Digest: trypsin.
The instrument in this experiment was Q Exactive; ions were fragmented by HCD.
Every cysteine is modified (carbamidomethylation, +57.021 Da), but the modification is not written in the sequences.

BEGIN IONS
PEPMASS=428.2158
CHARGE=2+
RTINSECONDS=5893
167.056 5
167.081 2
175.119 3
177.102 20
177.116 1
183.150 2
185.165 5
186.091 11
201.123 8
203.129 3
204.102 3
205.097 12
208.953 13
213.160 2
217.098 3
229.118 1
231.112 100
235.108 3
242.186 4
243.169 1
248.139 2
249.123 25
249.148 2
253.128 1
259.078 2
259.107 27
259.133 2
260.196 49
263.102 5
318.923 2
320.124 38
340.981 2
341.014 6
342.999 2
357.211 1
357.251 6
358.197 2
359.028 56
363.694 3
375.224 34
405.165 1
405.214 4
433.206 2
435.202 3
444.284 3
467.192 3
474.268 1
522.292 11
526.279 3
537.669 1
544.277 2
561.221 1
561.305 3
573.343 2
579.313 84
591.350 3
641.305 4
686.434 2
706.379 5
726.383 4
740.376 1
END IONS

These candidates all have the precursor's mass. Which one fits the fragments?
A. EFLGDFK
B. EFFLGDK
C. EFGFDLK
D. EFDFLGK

The answer is EFGFDLK, option C.

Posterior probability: 99%
What each peak is:
* 242.186 = y2-H2O
* 243.169 = y2-NH3
* 249.123 = a2
* 259.107 = b2-H2O
* 260.196 = y2
* 320.124 = GFD internal
* 357.211 = y3-H2O
* 358.197 = y3-NH3
* 363.694 = y6++
* 375.224 = y3
* 433.206 = GFDL internal
* 467.192 = FGFD internal
* 522.292 = y4
* 561.305 = y5-H2O
* 579.313 = y5
* 726.383 = y6
Probable co-eluting peptide: FDFSPLK (2+, m/z 427.23): b2 263.102, y3 357.251, y4 444.284, y5 591.350, y6 706.379